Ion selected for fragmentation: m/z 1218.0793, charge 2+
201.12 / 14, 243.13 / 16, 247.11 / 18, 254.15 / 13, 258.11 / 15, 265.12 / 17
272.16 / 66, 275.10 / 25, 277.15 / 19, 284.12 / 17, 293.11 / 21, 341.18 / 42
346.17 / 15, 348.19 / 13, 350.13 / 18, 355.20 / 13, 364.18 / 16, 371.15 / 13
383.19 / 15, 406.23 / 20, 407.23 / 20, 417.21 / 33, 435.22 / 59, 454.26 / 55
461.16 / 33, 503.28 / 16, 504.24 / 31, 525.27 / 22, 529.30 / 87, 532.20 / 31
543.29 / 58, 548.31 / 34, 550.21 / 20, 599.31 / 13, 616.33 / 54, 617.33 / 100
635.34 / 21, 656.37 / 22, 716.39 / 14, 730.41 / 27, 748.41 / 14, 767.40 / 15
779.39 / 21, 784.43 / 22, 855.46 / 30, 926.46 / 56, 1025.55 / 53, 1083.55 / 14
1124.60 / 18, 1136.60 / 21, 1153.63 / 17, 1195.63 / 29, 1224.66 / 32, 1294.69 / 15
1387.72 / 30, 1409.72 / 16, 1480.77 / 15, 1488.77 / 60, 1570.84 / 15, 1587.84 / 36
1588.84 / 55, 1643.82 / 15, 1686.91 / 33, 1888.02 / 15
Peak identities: y5 = 529.30; y6 = 616.33; y7 = 779.39; y8 = 926.46; y10 = 1124.60; y11 = 1195.63; y12 = 1294.69; y13 = 1409.72; y14 = 1480.77; y15 = 1643.82; b2 = 293.11; b5 = 550.21; b2-18 = 275.10; b4-18 = 461.16; b5-18 = 532.20; a2 = 265.12; int(EGA) = 258.11; int(PDA) = 284.12; int(YEG) = 350.13; int(SPDA) = 371.15; int(PDAV) = 383.19
Best candidate: EYEGALEYADVAVVFYSPDAVK
Conf.: almost certain
Modifications: none
Formula: C113H163N23O37
Monoisotopic mass: 2434.1580 Da
Backbone bonds with an ion: 12 of 21
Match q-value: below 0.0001
Precursor neutral mass: 2434.144 Da
Residues the ladder does not order: E1-Y2, E3-A5, L6-E7, P18-K22

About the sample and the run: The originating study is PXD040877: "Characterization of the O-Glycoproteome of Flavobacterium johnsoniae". In terms of species, the sample is from Flavobacterium johnsoniae UW101. Enzyme used for proteolysis: trypsin. Data were collected on Orbitrap Fusion Lumos.